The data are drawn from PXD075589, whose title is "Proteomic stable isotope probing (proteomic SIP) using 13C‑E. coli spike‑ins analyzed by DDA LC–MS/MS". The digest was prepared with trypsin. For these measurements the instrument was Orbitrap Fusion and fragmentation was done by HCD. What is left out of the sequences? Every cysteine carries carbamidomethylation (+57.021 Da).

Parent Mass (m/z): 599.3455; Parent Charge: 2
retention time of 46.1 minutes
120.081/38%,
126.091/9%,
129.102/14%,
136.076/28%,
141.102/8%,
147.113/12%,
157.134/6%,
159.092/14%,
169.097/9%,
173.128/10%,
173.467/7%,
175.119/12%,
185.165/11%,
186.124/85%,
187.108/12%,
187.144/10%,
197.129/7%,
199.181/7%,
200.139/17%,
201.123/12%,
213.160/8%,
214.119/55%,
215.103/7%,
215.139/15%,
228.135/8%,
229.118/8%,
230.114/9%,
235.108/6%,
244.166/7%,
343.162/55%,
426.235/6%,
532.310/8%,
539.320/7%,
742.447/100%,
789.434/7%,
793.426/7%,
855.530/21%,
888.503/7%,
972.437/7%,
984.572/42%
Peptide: NVEIPLSQLGK (prob. 99%)
PTMs: none
Elemental formula: C53H92N14O17
Theoretical neutral mass: 1196.6765 Da
Mass error: -0.0 ppm
Backbone bonds with an ion: 5 of 10
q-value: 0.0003
Precursor neutral mass: 1196.676 Da
Peak identities: y1 147.11, y5 532.31, y7 742.45, y8 855.53, y9 984.57, b2 214.12, b3 343.16, y1-18 129.10, y2-17 187.11, a2 186.12, int. LS-28 173.13, int. LS 201.12, int. VE 229.12, int. PLSQ 426.24, int. PLSQL 539.32